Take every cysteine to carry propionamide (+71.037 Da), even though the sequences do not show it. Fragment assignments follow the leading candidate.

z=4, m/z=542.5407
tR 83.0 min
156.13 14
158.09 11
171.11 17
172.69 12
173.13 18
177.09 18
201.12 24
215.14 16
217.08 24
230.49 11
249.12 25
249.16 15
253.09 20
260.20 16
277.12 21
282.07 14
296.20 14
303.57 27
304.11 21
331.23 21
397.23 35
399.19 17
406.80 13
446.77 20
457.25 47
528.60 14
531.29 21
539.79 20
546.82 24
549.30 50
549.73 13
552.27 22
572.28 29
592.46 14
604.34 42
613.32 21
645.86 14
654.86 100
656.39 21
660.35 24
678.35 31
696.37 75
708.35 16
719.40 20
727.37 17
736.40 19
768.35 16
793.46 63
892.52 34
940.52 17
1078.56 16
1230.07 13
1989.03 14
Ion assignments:
ion	m/z
y2	260.20
y3	331.23
y6	656.39
y7	793.46
y7(2+)	397.23
y8	892.52
y8(2+)	446.77
y10(2+)	546.82
y11(2+)	604.34
y12(2+)	654.86
y13(2+)	736.40
b5	549.30
b6	696.37
y12-H2O(2+)	645.86
b5-H2O	531.29
b6-H2O	678.35
int LG	171.11
int SL-CO	173.13
int SL	201.12
int TD	217.08
int HD	253.09
int TDS	304.11
Possible peptides: {"KYLGSFYTDSLVHDPLALK": "99%"}
Modified residues: none | Elemental formula: C102H155N23O29 | Theoretical neutral mass: 2166.1361 Da | Precursor mass error: -1.1 ppm | Backbone bonds with an ion: 10 of 18 | Source protein: 2-amino-3-carboxymuconate-6-semialdehyde decarboxylase (ACMSD, Q0II68) | Residues: 257-275 | Precursor neutral mass: 2166.134 Da

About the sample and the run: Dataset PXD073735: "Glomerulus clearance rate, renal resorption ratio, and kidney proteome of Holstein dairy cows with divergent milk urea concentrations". Material from Bos taurus was analysed. Recorded for this sample: strain: German Holstein; material: kidney cortex and medulla; medium: total mixed ration, 15% crude protein. Proteins were digested with trypsin. Measured on Q Exactive HF.